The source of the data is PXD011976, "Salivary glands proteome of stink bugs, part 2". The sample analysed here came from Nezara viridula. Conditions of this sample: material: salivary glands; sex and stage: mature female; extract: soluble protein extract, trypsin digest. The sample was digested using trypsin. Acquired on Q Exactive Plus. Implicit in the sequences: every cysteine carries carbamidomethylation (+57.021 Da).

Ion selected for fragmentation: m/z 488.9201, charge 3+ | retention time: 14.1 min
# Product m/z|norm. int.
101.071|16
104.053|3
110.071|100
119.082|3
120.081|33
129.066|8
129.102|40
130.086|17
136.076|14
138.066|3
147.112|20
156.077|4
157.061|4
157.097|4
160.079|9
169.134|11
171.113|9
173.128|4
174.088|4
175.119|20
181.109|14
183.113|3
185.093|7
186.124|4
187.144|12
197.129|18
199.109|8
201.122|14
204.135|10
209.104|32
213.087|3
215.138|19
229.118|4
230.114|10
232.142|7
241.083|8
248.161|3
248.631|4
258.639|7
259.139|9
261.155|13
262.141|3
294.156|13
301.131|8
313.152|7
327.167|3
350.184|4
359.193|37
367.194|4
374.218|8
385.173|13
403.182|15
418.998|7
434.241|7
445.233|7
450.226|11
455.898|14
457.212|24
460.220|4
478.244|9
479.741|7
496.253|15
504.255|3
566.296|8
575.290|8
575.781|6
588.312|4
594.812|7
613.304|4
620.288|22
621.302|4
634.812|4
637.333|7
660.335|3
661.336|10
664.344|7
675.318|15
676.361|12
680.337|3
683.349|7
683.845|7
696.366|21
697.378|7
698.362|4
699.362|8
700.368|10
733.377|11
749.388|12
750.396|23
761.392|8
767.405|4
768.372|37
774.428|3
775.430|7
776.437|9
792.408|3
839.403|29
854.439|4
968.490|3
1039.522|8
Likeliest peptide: VPTQANSASLHPDK (confidence 99%)
Modified residues: none
Elemental formula: C62H101N19O22
Matched intensity: 38%
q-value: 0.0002
Protein's organism: Nezara viridula
Stretches of unproven order: T3-Q4, S9-L10
Fragment assignments:
| m/z | ion |
|---|---|
| 147.112 | y1 |
| 262.141 | y2 |
| 359.193 | y3 |
| 496.253 | y4 |
| 248.631 | y4(2+) |
| 696.366 | y6 |
| 767.405 | y7 |
| 854.439 | y8 |
| 968.490 | y9 |
| 1039.522 | y10 |
| 634.812 | y12(2+) |
| 683.349 | y13(2+) |
| 455.898 | y13(3+) |
| 197.129 | b2 |
| 129.102 | y1-H2O |
| 130.086 | y1-NH3 |
| 478.244 | y4-H2O |
| 749.388 | y7-H2O |
| 575.290 | y11-H2O(2+) |
| 575.781 | y11-NH3(2+) |
| 680.337 | b7-H2O |
| 839.403 | b9-NH3 |
| 169.134 | a2 |
| 327.167 | int PTQ |
| 101.071 | imm(Q) |
| 110.071 | imm(H) |
| 683.845 | y13(2+) 13C |